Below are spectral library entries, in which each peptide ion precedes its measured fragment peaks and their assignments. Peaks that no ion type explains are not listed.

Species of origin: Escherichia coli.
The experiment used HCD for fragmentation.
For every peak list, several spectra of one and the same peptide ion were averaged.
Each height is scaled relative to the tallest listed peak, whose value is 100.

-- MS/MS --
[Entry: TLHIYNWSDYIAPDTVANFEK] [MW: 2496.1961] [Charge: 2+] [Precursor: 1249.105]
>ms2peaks
352.198 100 (b3)
1020.499 68 (y9)
1091.537 48 (y10)
465.282 40 (b4)
608.304 27 (y5)
1477.712 26 (b12)
1406.674 22 (b11)
2032.944 21 (y17)
1569.745 21 (y14)
928.467 18 (b7)
1293.591 18 (b10)
808.420 18 (y7)
628.346 18 (b5)
742.388 17 (b6)
537.267 17 (y4)
1367.684 15 (y12)
1130.526 15 (b9)
1869.869 13 (y16)
1755.829 13 (y15)
1204.620 13 (y11)
423.224 10 (y3)
1142.041 9 (y19++)
1003.477 9 (y9-NH3)
1482.711 9 (y13)
437.287 8 (a4)
334.187 8 (b3-H2O)
2146.023 7 (y18)
707.372 7 (y6)
1074.513 5 (y10-NH3)
900.477 5 (a7)
276.155 5 (y2)
1015.499 5 (b8)
1265.594 5 (a10)
1460.690 5 (b12-NH3)
600.352 5 (a5)
258.145 5 (y2-H2O)
314.135 5 (int. PDT)
598.281 4 (int. PDTVAN)
1389.654 4 (b11-NH3)
296.124 4 (int. PDT-H2O)
1002.490 4 (y9-H2O)
528.256 4 (int. HIYN)
414.213 4 (int. HIY)
923.448 4 (y8)
1276.568 3 (b10-NH3)
1378.679 3 (a11)
911.445 3 (b7-NH3)
Confidence: 99%

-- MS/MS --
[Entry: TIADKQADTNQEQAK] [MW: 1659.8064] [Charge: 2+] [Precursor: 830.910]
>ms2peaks
187.144 100 (a2)
1004.463 68 (y9)
129.102 65 (y1-H2O)
215.139 64 (b2)
1132.522 50 (y10)
723.844 45 (y13++)
818.399 36 (y7)
933.427 34 (y8)
630.812 29 (y11++)
1115.498 27 (y10-NH3)
657.356 26 (b6)
822.400 26 (parent-NH3++)
218.150 26 (y2)
1446.681 22 (y13)
244.129 20 (int. DK)
346.208 17 (y3)
401.203 17 (b4)
147.113 17 (y1)
688.326 16 (y12++)
315.166 16 (int. ADK)
843.420 15 (b8)
821.905 14 (parent-H2O++)
475.251 13 (y4)
286.176 13 (b3)
1260.616 12 (y11)
1375.644 12 (y12)
728.392 12 (b7)
639.346 11 (b6-H2O)
717.352 11 (y6)
529.298 10 (b5)
329.181 9 (y3-NH3)
715.333 9 (y13-NH3++)
1114.511 8 (y10-H2O)
328.197 8 (y3-H2O)
603.309 8 (y5)
130.086 7 (y1-NH3)
Confidence: 99%